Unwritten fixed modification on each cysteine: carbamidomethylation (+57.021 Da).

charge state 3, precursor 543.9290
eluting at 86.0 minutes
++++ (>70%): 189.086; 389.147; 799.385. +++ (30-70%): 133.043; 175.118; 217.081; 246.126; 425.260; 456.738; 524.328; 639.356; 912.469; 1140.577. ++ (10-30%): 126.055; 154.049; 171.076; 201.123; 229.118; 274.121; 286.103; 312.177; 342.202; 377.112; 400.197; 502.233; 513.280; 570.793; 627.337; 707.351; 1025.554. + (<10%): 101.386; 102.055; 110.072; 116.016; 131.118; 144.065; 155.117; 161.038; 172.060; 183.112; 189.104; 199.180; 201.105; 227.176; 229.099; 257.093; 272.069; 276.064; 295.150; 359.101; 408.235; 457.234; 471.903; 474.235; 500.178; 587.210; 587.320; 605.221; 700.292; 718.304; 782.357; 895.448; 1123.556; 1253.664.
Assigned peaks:
- 175.118: y(1) +R
- 312.177: y(2) +H
- 425.260: y(3) +L
- 524.328: y(4) +V
- 639.356: y(5) +D
- 799.385: y(6) +C
- 400.197: y(6)²⁺
- 912.469: y(7) +L
- 456.738: y(7)²⁺
- 1025.554: y(8) +I
- 513.280: y(8)²⁺
- 1140.577: y(9) +D
- 570.793: y(9)²⁺
- 1253.664: y(10) +L
- 627.337: y(10)²⁺
- 707.351: y(11)²⁺ +C
- 471.903: y(11)³⁺
- 217.081: b(2) +SE
- 377.112: b(3) +C
- 605.221: b(5) +LD
- 718.304: b(6) +I
- 295.150: y(2)-NH3
- 408.235: y(3)-NH3
- 782.357: y(6)-NH3
- 895.448: y(7)-NH3
- 1123.556: y(9)-NH3
- 359.101: b(3)-H2O
- 587.210: b(5)-H2O
- 700.292: b(6)-H2O
- 189.086: a(2)
- 199.180: int. IL-CO
- 201.123: int. LD-CO
- 227.176: int. IL
- 229.118: int. LD
- 246.126: int. CL-CO
- 274.121: int. CL
- 276.064: int. CD
- 342.202: int. LDI
- 389.147: int. CLD
- 502.233: int. CLDI
- 102.055: imm E
- 110.072: imm H
- 133.043: imm C(cam)
ID: SECLDILCDVLHR (confidence 0.99)
Modifications: only the fixed ones; Error: +0.1 ppm; Share of listed intensity explained: 85%; Cleavages seen: 11 of 12

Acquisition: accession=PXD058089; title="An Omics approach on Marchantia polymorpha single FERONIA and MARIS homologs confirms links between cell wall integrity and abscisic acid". Taxon: Marchantia polymorpha. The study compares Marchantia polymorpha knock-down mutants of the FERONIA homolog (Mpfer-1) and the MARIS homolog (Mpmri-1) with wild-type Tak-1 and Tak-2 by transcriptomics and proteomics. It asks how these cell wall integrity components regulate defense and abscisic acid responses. Sample conditions: run type: fraction series; material: thallus with rhizoids; pooled conditions: Tak-1, Tak-2, Mpfer-1, Mpmri-1; extract: strong cation exchange fractionation; fraction: SCX fraction 8. The protease here was trypsin. The instrument was Q Exactive Plus, and the fragmentation method was HCD.